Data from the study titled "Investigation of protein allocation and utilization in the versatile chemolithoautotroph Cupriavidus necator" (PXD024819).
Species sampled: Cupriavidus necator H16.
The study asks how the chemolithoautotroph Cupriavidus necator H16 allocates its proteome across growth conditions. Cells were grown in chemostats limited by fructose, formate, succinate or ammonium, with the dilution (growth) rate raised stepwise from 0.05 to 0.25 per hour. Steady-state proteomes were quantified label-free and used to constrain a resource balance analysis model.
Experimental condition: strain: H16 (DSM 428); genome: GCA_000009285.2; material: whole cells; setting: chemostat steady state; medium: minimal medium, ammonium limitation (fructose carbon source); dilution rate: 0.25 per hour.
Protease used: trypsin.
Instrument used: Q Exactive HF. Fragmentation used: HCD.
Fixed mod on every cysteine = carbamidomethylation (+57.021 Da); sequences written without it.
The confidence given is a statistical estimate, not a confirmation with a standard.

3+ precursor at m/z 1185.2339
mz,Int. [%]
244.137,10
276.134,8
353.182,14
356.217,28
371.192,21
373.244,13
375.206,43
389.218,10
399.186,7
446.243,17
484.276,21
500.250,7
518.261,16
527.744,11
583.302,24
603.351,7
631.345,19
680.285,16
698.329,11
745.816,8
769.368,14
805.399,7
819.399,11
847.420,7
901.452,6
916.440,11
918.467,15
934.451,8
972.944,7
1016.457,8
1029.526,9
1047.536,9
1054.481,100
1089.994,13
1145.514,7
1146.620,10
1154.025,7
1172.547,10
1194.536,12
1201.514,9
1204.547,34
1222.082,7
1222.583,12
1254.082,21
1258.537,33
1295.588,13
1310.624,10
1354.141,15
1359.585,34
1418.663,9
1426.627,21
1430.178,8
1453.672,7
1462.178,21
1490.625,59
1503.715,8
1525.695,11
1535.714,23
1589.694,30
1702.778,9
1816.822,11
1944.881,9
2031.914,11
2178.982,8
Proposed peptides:
1. IELQFSESLVTQFSGANLVMTGM[Oxidation]PGMADHAPMK (99%)
Mods: oxidation on M23
Molecular formula: C154H245N39O49S4
Calculated mass: 3552.6761 Da
Precursor mass error: +1.1 ppm
Explained intensity: 90%
Backbone bonds with an ion: 25 of 32
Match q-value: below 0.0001
Source protein: Copper homeostasis periplasmic binding protein CopC (copC, Q0JZ59)
Protein positions: 46-78
Species: Cupriavidus necator
Measured neutral mass: 3552.680 Da
Residues whose order the peaks leave open: I1-L3, G15-A16, P24-M26, P31-K33
Peak annotations: 1054.481 -> y(10); 1490.625 -> y(14); 375.206 -> y(3); 1359.585 -> y(13); 1204.547 -> y(23)++; 1258.537 -> y(12); 1589.694 -> y(15); 356.217 -> b(3); 583.302 -> y(5); 1535.714 -> y(29)++; 484.276 -> b(4); 371.192 -> internal ELQ; 1426.627 -> y(14)-CH4SO; 1254.082 -> y(24)++; 1462.178 -> y(28)++; 631.345 -> b(5); 446.243 -> y(4); 518.261 -> internal ELQF; 1354.141 -> y(26)++; 769.368 -> y(7); 353.182 -> internal ELQ-H2O; 1295.588 -> y(13)-CH4SO; 1089.994 -> y(21)++; 1222.583 -> y(24)-CH4SO++ isotope; 1194.536 -> y(12)-CH4SO; 698.329 -> y(6); 527.744 -> y(10)++; 1816.822 -> y(17); 2031.914 -> y(20); 916.440 -> b(8)-H2O; 1525.695 -> y(15)-CH4SO; 1310.624 -> y(25)++; 389.218 -> internal LQF; 1172.547 -> y(23)-CH4SO++; 1702.778 -> y(16); 1047.536 -> b(9); 1029.526 -> b(9)-H2O; 1418.663 -> y(27)++; 1944.881 -> y(19); 1201.514 -> y(11); 934.451 -> b(8); 2178.982 -> y(21); 1503.715 -> y(29)-CH4SO++; 276.134 -> internal QF; 745.816 -> y(14)++; 1016.457 -> y(20)++; 1430.178 -> y(28)-CH4SO++; 1145.514 -> y(22)-NH3++; 1222.082 -> y(24)-CH4SO++; 603.351 -> a(5); 847.420 -> b(7); 1154.025 -> y(22)++; 1453.672 -> y(28)-NH3++; 972.944 -> y(19)++